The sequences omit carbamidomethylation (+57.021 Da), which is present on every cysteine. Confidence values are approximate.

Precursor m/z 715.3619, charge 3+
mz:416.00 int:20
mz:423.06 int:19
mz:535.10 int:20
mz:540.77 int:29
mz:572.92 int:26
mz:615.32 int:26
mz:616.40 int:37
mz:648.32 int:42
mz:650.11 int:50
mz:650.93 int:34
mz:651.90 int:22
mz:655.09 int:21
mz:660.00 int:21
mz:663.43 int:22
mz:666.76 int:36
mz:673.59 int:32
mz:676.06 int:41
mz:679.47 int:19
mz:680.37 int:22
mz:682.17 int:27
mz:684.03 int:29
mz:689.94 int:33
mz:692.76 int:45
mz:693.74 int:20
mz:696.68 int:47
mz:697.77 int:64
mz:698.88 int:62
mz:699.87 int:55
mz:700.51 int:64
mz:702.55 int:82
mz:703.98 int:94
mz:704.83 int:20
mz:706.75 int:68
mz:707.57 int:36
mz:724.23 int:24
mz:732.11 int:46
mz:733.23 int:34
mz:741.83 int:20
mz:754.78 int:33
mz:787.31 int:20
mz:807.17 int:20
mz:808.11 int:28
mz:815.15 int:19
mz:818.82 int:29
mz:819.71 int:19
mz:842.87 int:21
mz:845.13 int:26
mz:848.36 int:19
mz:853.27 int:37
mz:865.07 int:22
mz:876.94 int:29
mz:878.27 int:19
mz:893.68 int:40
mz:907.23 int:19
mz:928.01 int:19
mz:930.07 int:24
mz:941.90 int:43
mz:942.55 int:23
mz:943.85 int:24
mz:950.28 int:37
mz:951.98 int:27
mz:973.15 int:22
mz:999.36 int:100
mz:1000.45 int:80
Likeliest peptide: AFLYM(ox)VAQCAGAICGVGLVK
Match confidence: 0.90
Other candidates: none close
Mods: oxidation on M5 | Bonds covered: 8 of 19 | Order taken from the database: A1-L3, Y4-V6, Q8-I13, C14-V16
Annotation: b19(2+) (999.36) | y14(2+) (702.55) | b13(2+) (706.75) | b17(2+) (893.68) | b18(2+) (950.28) | y13(2+) (666.76) | b16(2+) (865.07) | y17(2+) (907.23)

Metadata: The digestion used trypsin. Which fragmentation method? CID. Expect fragment mass errors of up to 0.5 m/z.